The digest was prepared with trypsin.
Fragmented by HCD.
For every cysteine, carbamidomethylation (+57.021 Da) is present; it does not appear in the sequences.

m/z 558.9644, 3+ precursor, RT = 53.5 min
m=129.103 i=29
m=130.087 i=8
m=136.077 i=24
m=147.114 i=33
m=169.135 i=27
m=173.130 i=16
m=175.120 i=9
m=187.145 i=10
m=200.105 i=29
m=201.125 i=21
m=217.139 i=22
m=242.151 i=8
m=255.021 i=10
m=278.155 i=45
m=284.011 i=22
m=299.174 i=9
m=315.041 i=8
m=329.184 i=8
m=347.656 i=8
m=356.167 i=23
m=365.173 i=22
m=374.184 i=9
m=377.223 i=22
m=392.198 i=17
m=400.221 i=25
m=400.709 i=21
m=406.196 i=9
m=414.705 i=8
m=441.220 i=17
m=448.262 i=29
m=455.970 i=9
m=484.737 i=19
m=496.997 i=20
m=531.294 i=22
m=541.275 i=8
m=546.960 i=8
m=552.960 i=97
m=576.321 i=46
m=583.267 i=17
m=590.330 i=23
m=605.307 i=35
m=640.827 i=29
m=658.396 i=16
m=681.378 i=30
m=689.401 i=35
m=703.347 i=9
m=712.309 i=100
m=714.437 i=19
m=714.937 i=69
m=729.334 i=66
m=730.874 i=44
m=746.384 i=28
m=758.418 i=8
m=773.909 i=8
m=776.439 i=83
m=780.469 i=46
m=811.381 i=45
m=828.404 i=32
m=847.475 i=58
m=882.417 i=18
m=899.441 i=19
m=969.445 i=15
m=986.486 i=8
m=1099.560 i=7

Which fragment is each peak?
147.114,y1
278.155,y2
377.223,y3
448.262,y4
576.321,y5
689.401,y6
776.439,y7
847.475,y8
773.909,y13²⁺
729.334,b5
365.173,b5²⁺
828.404,b6
414.705,b6²⁺
899.441,b7
1099.560,b9
129.103,y1-H2O
130.087,y1-NH3
583.267,b4-NH3
712.309,b5-NH3
356.167,b5-H2O²⁺
811.381,b6-NH3
406.196,b6-NH3²⁺
882.417,b7-NH3
441.220,b7-H2O²⁺
969.445,b8-NH3
484.737,b8-H2O²⁺
541.275,b9-H2O²⁺
605.307,b10-H2O²⁺
640.827,b11-H2O²⁺
552.960,precursor-H2O³⁺
173.130,SL-CO internal
200.105,QA internal
201.125,SL internal
242.151,LQ internal
299.174,QAV internal
329.184,SLQ internal
400.221,ASLQ internal

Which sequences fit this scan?
QWREEVASLQAVMK
How sure: confident, 99%

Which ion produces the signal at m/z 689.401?
The peak at m/z 689.401 is assigned to y6, which represents the last 6 residues (LQAVMK), charge 1+.

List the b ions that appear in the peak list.
b5, b6, b7 and b9.